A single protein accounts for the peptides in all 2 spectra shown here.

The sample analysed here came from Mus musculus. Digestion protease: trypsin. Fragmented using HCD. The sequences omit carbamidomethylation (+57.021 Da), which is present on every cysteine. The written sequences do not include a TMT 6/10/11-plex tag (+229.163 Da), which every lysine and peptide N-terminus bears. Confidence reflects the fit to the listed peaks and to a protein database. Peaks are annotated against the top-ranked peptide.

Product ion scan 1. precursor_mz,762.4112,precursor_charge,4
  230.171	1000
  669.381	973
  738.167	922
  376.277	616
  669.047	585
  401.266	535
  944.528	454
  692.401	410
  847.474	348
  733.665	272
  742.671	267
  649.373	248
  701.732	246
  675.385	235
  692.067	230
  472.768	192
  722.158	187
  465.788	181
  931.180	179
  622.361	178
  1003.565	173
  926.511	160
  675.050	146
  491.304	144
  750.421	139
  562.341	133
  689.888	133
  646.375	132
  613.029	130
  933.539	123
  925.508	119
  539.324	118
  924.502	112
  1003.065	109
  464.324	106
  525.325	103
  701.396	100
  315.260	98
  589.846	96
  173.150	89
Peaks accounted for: y1 376.28 | y2 491.30 | y3 562.34 | y4 649.37 | y5 750.42 | y6 847.47 | y7 944.53 | y7^2+ 472.77 | b3^2+ 401.27 | b4^2+ 465.79 | b5^2+ 539.32 | b6^2+ 589.85 | b8^2+ 689.89 | b10^3+ 622.36 | y7-H2O 926.51 | b12-H3PO4^2+ 1003.07 | tag ion 230.17 | b12-H3PO4^2+ M+1 1003.57
Best candidate: VKDEFTAEKEAS[Phospho]PPTSADK
P(correct): 98%
Could also be: nothing close

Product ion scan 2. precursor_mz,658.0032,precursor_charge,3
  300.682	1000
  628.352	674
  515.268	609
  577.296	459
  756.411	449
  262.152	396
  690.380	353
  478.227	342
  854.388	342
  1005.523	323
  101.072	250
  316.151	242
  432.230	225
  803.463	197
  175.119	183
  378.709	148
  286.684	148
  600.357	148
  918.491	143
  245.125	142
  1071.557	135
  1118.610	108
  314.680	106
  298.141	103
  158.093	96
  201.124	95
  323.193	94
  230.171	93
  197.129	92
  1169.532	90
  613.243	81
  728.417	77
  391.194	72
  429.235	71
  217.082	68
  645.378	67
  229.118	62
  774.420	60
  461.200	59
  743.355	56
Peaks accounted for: y1 175.12 | y2 262.15 | y3 391.19 | y4 478.23 | y5 577.30 | y6 690.38 | y7 803.46 | y8 918.49 | y9 1005.52 | y10 1118.61 | b2 432.23 | b3 613.24 | b5 854.39 | b8 1169.53 | y1-NH3 158.09 | y2-NH3 245.13 | y4-NH3 461.20 | b3-H3PO4 515.27 | b4-H3PO4 628.35 | b5-H3PO4 756.41 | b8-H3PO4 1071.56 | internal IS 201.12 | internal SE 217.08 | internal DL 229.12 | internal ISD-H2O 298.14 | internal ISD 316.15 | internal ISDL 429.24 | imm Q 101.07 | tag ion 230.17
Best candidate: SDT[Phospho]LQISDLLVSESR
P(correct): 98%
Could also be: nothing close

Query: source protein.
Microtubule-associated protein 2 (Map2, P20357).